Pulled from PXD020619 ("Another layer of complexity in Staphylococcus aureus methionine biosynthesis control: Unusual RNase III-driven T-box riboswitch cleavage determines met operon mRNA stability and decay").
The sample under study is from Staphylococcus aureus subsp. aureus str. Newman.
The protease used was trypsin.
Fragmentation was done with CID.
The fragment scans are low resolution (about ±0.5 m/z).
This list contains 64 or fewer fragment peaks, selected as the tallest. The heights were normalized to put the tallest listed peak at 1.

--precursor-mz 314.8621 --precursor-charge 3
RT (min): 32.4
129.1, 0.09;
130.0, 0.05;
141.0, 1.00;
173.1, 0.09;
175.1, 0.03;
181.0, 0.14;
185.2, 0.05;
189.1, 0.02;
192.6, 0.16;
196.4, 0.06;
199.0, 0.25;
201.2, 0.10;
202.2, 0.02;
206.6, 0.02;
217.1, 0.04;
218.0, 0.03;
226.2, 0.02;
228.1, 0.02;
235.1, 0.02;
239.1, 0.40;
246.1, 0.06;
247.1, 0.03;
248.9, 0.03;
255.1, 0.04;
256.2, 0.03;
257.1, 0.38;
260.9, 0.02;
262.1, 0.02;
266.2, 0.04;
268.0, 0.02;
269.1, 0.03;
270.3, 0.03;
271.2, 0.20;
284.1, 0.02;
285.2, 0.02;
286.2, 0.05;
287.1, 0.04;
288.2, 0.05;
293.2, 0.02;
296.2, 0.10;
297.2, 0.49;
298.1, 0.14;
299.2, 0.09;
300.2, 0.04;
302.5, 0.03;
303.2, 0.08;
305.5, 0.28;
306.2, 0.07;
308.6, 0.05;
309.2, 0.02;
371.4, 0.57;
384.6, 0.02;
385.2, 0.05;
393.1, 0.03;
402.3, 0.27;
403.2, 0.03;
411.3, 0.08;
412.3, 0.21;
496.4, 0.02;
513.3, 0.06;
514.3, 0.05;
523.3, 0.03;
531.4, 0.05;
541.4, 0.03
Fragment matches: 402.3 y3, 412.3 b4, 288.2 y2, 531.4 y4, 541.4 b5, 175.1 y1, 403.2 y3+i
Rank 1: KVAIENLR
Probability: 98%
Modified residues: none
Molecular formula: C41H75N13O12
Mass error: -1.4 ppm
Matched intensity: 10%
Bond coverage: 4 of 7
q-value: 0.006
Protein match: ATP-dependent 6-phosphofructokinase (pfkA, A6QHN3)
Species: Staphylococcus aureus
Measured neutral mass: 941.564 Da